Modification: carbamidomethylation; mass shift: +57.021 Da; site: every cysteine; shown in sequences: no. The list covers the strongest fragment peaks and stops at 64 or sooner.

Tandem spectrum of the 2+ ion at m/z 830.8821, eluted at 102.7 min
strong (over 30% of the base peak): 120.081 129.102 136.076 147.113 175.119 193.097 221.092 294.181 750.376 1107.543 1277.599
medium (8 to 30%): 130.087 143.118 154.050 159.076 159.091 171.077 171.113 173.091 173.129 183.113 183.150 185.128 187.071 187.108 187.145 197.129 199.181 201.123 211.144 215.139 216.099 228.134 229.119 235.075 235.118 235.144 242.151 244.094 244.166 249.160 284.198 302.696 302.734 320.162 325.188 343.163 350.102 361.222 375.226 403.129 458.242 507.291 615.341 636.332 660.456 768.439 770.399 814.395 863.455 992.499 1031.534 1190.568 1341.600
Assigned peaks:
* 120.081 = imm(F)
* 129.102 = y1-H2O
* 130.087 = y1-NH3
* 136.076 = imm(Y)
* 147.113 = y1
* 187.108 = int VS
* 193.097 = a2
* 216.099 = int NE-CO
* 221.092 = b2
* 228.134 = int LN
* 235.075 = int SM(ox)
* 244.094 = int NE
* 294.181 = y2
* 320.162 = b3
* 343.163 = int ENV
* 350.102 = int SM(ox)D
* 507.291 = y4
* 636.332 = y5
* 750.376 = y6
* 863.455 = y7
* 992.499 = y8
* 1107.543 = y9
* 1190.568 = y10-CH4SO
* 1277.599 = y11-CH4SO
* 1341.600 = y11
Proposed sequence: GYVSM(ox)DELNENVFK
Match probability: 99%
Mods: oxidation on M5
Calculated mass: 1659.7450 Da
Bonds covered: 10 of 13
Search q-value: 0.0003
Source protein: Methyltransf_11 domain-containing protein (CELE_K04A8.1, Q94259)
Residues the ladder does not order: G1-Y2, S4-M5, N11-V12

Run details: Organisms in this study: Caenorhabditis elegans and Homo sapiens. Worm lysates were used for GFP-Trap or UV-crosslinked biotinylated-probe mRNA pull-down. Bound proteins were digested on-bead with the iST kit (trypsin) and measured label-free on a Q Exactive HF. Enzymatic digestion was performed using trypsin. Instrument: Q Exactive HF; fragmentation: HCD.